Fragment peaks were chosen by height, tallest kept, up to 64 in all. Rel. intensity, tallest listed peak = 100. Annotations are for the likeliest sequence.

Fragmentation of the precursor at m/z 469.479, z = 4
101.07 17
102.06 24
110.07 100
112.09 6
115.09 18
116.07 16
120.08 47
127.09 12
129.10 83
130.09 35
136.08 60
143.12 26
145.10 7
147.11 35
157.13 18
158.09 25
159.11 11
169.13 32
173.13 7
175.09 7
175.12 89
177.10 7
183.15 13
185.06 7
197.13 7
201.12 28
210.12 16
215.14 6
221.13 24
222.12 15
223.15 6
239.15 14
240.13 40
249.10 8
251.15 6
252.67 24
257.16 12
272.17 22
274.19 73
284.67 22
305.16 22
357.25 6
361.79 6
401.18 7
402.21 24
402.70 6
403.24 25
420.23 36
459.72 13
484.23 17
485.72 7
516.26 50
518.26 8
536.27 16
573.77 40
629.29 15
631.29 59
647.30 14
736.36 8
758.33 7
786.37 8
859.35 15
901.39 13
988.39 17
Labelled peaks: {"175.12": "y1", "274.19": "y2", "403.24": "y3", "518.26": "y4", "647.30": "y5", "402.21": "y6 2+", "459.72": "y7 2+", "516.26": "y8 2+", "573.77": "y9 2+", "631.29": "y10 2+", "736.36": "y12 2+", "257.16": "b2", "158.09": "y1-NH3", "629.29": "y5-H2O", "901.39": "y7-NH3", "239.15": "b2-H2O", "240.13": "b2-NH3", "484.23": "b4-NH3", "101.07": "a1", "401.18": "internal DRE", "102.06": "E immonium", "112.09": "R-NH3 immonium"}
Interpretation: QKM[Oxidation]PLDDLDREDEVR (prob. 0.99)
Modifications: oxidation on M3; Theoretical neutral mass: 1873.8840 Da; Matched intensity: 40%; Bonds covered: 12 of 14; From protein: Nuclear pore complex protein Nup107 (NUP107, P57740); Position in protein: 331-345

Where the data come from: This sample is of Homo sapiens origin. Sample conditions: strain: HUVEC (primary human umbilical vein endothelial cells); material: endothelial cells; treatment: interleukin 1-beta; extract: nuclear protein fraction; method: label-free DDA, Q Exactive. The digesting enzyme was trypsin. The spectra were recorded with HCD fragmentation.